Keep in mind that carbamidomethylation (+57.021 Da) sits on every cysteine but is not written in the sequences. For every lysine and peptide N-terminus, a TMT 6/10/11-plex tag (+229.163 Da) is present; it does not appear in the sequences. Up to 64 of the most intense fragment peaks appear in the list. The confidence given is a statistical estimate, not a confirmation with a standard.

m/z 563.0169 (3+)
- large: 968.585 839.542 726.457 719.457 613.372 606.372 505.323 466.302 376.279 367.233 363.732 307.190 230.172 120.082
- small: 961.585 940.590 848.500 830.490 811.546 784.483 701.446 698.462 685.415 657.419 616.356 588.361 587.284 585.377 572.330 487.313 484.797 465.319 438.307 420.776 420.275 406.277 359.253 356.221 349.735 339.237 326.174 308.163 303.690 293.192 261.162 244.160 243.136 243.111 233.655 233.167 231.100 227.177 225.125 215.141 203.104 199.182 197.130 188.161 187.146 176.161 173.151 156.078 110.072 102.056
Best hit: HVFLLEITEK 99%
PTMs: only the fixed ones; Formula: C74[13C]8H133N15[15N]2O20; Explained intensity: 93%; Bonds covered: 9 of 9; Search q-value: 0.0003; Protein: Type I-B CRISPR-associated protein Cas8b/Csh1 (Dhaf_3939, B8FSG5); Residues: 41-50; Organism: Desulfitobacterium hafniense; Precursor neutral mass: 1686.029 Da
Peak assignments:
mz,ion
376.279,y(1)
505.323,y(2)
606.372,y(3)
303.690,y(3)++
719.457,y(4)
848.500,y(5)
961.585,y(6)
367.233,b(1)
466.302,b(2)
233.655,b(2)++
613.372,b(3)
307.190,b(3)++
726.457,b(4)
363.732,b(4)++
839.542,b(5)
420.275,b(5)++
968.585,b(6)
484.797,b(6)++
359.253,y(1)-NH3
487.313,y(2)-H2O
244.160,y(2)-H2O++
588.361,y(3)-H2O
701.446,y(4)-H2O
830.490,y(5)-H2O
339.237,a(1)
438.307,a(2)
585.377,a(3)
698.462,a(4)
811.546,a(5)
940.590,a(6)
187.146,internal IT-CO
197.130,internal IT-H2O
199.182,internal LL-CO
203.104,internal TE-CO
215.141,internal IT
225.125,internal LE-H2O
227.177,internal LL
231.100,internal TE
233.167,internal FL-CO
243.136,internal LE
261.162,internal FL
356.221,internal LLE
102.056,immonium E
110.072,immonium H
120.082,immonium F
230.172,intact tag

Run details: The analysed material came from Desulfitobacterium hafniense DCB-2. Conditions of this sample: strain: DCB-2; material: cells; extract: OFF-Gel peptide fraction; fraction: 05. Cleavage enzyme: trypsin. The instrument was Orbitrap Fusion Lumos, and the fragmentation method was HCD.